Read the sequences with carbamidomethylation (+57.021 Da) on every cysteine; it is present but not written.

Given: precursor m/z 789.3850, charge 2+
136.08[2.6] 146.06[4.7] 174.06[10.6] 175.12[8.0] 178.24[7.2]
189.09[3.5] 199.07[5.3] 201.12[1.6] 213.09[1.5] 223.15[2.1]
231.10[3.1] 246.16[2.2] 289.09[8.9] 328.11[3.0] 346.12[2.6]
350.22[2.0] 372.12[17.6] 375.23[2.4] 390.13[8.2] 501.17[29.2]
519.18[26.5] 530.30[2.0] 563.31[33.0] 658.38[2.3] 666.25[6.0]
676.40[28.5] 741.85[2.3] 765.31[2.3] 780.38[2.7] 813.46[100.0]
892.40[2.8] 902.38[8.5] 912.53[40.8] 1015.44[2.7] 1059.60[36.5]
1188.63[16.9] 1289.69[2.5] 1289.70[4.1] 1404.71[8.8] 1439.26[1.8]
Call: [+42.0106]-MDTEFVHISTSLR
Match confidence: very strong
Could also be: none
Modified residues: acetylation on the N-terminus
Calculated mass: 1576.7555 Da
Error: -0.1 ppm
Bonds covered: 10 of 12
From protein: Major facilitator superfamily domain-containing protein 12-like (LOC113497017, A0A7E5VVA1)
Protein positions: 1-13
Organism: Trichoplusia ni
Neutral mass: 1576.755 Da
Stretches of unproven order: S9-T10, S11-L12
Fragment annotation: {"y1+": 175.12, "y3+": 375.23, "y5+": 563.31, "y6+": 676.40, "y7+": 813.46, "y8+": 912.53, "y9+": 1059.60, "y9++": 530.30, "y10+": 1188.63, "y11+": 1289.69, "y12+": 1404.71, "b1+": 174.06, "b2+": 289.09, "b3+": 390.13, "b4+": 519.18, "b5+": 666.25, "b6+": 765.31, "b7+": 902.38, "y6-H2O+": 658.38, "b3-H2O+": 372.12, "b4-H2O+": 501.17, "a1+": 146.06, "precursor-H2O++": 780.38, "int. ST": 189.09, "int. IS": 201.12, "int. TE-H2O": 213.09, "int. TE": 231.10, "int. DTE-H2O": 328.11, "int. DTE": 346.12, "int. VHI": 350.22}

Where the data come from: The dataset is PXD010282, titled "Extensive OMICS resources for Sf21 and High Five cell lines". Species listed for the study: Spodoptera frugiperda and Trichoplusia ni. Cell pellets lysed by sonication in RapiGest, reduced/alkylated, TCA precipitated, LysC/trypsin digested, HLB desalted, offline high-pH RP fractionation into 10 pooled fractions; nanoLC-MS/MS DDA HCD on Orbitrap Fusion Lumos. Recorded for this sample: strain: High Five; material: cells; extract: tryptic peptides, high pH reversed-phase prefractionated; method: MaxQuant Andromeda peak list, HCD FTMS. Protein digestion was performed with trypsin. Where isotope peaks gave a fragment's charge, it was converted to its singly charged m/z.